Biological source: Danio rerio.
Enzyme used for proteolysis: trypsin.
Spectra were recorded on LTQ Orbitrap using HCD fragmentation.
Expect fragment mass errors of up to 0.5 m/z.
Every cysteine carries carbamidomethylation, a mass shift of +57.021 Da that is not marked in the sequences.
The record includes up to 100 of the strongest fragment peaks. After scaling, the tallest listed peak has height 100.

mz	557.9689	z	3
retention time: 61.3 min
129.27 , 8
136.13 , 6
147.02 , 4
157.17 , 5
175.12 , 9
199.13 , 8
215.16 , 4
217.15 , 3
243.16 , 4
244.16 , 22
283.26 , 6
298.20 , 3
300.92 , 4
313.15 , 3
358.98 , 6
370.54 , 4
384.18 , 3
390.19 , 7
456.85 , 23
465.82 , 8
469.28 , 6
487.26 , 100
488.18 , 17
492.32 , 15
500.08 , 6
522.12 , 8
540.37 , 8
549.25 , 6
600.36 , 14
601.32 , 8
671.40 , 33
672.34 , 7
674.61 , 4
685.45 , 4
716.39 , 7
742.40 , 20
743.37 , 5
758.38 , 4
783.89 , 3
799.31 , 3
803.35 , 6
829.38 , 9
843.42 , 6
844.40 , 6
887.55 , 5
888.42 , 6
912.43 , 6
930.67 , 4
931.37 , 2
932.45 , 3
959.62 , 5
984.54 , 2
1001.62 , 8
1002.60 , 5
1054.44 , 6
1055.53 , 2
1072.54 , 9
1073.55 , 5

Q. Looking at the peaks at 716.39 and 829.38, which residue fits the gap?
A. A gap of 112.99 fits leucine or isoleucine (L/I), residue mass 113.08.

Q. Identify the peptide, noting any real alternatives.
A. SEKEIELTAALPSQR (secure)

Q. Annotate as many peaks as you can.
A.
ion	m/z
y1	175.12
b2-18	199.13
b2	217.15
y4^2	244.16
y3	390.19
b8-18^2	456.85
b8^2	465.82
y4-18	469.28
y4	487.26
y4 M+1	488.18
b9-18^2	492.32
y5	600.36
y6	671.40
y6 M+1	672.34
b13^2	685.45
b6	716.39
y7	742.40
y7 M+1	743.37
b7	829.38
y8	843.42
b8-18	912.43
b9	1001.62
b9 M+1	1002.60
b10	1072.54
b10 M+1	1073.55

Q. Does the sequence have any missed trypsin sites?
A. 1, C-terminal to K3.

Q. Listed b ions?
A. b2, b6, b7, b8, b9, b10 and b13.